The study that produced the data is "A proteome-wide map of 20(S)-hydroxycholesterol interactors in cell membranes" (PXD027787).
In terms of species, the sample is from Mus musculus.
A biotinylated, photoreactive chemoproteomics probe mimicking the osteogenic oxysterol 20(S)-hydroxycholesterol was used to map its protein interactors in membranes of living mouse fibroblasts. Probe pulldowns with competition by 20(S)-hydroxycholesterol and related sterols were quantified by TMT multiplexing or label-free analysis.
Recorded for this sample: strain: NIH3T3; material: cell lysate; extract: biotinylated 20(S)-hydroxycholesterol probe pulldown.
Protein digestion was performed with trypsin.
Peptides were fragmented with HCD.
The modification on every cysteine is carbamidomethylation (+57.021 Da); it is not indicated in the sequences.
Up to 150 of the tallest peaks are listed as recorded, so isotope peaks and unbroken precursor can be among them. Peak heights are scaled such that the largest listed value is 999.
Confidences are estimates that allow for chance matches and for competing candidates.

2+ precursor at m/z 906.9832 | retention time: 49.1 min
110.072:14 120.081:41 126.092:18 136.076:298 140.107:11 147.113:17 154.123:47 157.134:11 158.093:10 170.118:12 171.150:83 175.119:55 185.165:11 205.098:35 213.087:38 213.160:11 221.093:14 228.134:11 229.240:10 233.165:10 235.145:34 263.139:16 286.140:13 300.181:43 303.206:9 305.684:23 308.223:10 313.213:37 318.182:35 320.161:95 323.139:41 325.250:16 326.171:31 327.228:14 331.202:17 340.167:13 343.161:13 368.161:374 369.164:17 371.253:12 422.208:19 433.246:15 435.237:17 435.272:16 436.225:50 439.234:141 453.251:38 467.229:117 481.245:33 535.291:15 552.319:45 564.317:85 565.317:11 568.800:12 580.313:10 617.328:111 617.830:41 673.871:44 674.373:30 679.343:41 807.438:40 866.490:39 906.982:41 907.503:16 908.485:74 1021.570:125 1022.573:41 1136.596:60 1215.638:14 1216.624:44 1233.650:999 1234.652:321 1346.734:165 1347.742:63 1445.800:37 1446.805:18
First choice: FGYVLPDITKDELFR
Conf.: very high, 99%
Other possibilities: n/a
Modifications: none; Share of listed intensity explained: 82%; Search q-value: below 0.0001; Precursor neutral mass: 1811.952 Da
Assignments: y10 = 1233.650, b3 = 368.161, y10 M+1 = 1234.652, imm(Y) = 136.076, y11 = 1346.734, a4 = 439.234, y8 = 1021.570, b4 = 467.229, y10^2 = 617.328, int. GYV = 320.161, y4 = 564.317, y11 M+1 = 1347.742, y9 = 1136.596, y1 = 175.119, a5 = 552.319, y10-NH3 = 1216.624, y11^2 = 673.871, y8 M+1 = 1022.573, imm(F) = 120.081, prec^2 = 906.982, y5 = 679.343, y10^2 M+1 = 617.830, y6 = 807.438, int. PD = 213.087, y12 = 1445.800, b2 = 205.098, int. YV-CO = 235.145, int. LPD = 326.171, y11^2 M+1 = 674.373, y12 M+1 = 1446.805, b3 M+1 = 369.164, y3 = 435.272, int. YV = 263.139, int. GYVL = 433.246, int. GY = 221.093, y10-H2O = 1215.638, a3 = 340.167, y9^2 = 568.800, y4 M+1 = 565.317, int. VL-CO = 185.165, int. VL = 213.160, b5 = 580.313, y1-NH3 = 158.093